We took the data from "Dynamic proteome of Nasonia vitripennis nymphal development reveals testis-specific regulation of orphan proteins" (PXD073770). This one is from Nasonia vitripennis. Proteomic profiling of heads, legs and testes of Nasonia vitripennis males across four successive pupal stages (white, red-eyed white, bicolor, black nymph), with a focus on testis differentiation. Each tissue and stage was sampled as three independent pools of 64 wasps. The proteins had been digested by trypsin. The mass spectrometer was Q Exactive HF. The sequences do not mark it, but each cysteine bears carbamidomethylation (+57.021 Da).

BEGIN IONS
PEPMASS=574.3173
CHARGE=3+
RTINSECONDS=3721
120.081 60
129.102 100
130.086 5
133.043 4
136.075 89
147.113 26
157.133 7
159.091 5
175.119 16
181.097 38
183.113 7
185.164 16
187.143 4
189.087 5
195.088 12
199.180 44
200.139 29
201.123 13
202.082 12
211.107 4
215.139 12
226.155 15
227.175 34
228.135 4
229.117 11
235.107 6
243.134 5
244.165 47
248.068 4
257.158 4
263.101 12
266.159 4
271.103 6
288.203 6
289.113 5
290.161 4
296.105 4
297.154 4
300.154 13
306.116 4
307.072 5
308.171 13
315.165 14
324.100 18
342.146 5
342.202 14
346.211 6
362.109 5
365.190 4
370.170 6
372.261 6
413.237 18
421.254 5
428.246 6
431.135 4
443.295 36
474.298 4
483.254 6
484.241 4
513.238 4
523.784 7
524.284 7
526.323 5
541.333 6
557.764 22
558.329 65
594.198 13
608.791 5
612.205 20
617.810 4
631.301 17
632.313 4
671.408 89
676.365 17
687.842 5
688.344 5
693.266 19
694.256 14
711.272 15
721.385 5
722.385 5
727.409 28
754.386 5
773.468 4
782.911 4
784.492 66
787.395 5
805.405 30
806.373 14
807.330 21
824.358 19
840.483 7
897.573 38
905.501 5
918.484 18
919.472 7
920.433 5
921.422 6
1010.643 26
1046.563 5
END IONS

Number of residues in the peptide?
Number of residues: 15.

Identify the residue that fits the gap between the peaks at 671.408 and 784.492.
Observed 113.084, residue mass 113.084, matched to leucine or isoleucine (L/I).

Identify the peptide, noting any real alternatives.
* YCSNSVLIIIDAKPK	very strong

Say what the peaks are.
ion	m/z
y1-18	129.102
y1-17	130.086
C(cam) immonium	133.043
Y immonium	136.075
y1	147.113
internal-LI-28	199.180
internal-AK	200.139
internal-ID-28	201.123
internal-SN	202.082
y2-18	226.155
internal-LI	227.175
internal-ID	229.117
y2	244.165
internal-CS	248.068
internal-SNS-18	271.103
internal-SNS	289.113
a2	296.105
internal-IDA	300.154
internal-DAK	315.165
b2	324.100
internal-IID	342.202
internal-CSN	362.109
y3	372.261
internal-IIDA	413.237
internal-IDAK	428.246
y4	443.295
y5	558.329
b5-18	594.198
b5	612.205
y6	671.408
b6-18	693.266
b6-17	694.256
b6	711.272
y7	784.492
b7-17	807.330
b7	824.358
y8	897.573

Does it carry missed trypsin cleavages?
There are none.